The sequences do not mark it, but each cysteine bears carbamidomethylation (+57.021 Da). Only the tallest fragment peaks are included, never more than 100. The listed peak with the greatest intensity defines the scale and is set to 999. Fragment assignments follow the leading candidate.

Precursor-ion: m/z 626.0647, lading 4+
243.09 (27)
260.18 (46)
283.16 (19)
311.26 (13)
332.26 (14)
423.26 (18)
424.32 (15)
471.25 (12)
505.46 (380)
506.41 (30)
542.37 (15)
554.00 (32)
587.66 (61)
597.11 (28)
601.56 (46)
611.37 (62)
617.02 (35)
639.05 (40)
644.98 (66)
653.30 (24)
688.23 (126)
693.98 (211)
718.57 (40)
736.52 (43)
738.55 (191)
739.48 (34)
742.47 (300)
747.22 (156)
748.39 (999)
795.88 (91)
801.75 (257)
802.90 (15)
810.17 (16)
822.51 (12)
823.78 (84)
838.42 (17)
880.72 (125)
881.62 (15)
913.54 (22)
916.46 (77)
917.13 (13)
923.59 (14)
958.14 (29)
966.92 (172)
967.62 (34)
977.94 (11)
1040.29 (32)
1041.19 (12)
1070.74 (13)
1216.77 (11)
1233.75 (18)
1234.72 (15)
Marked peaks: 718.57: y6, 505.46: y8 2+, 688.23: y11 2+, 823.78: y14 2+, 880.72: y15 2+, 587.66: y15 3+, 916.46: y16 2+, 966.92: y17 2+, 644.98: y17 3+, 1040.29: y18 2+, 693.98: y18 3+, 801.75: y20 3+, 742.47: b6, 913.54: b8, 747.22: b13 2+, 653.30: b5-H2O, 748.39: y19 3+ or b19 3+, 795.88: y20-H2O 3+ or y20-NH3 3+
Likeliest peptide: VCYFTANGITHIDYKDTELLK
Estimated probability: 0.99
Modified residues: only the fixed ones; From protein: Small ribosomal subunit protein bS18 (rpsR, A6QE49); Precursor neutral mass: 2500.230 Da; Order not fixed by the main ion series: C2-Y3, I9-T10, H11-D13, Y14-K15, D16-K21

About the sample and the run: The sample comes from Staphylococcus aureus subsp. aureus str. Newman. Sample details: strain: Newman; material: cells; medium: chemically defined medium without methionine; treatment: methionine addition after methionine deprivation; dose: 10 mM methionine. Digestion was done with trypsin. Low-resolution MS/MS; allow 0.5 m/z on fragment masses.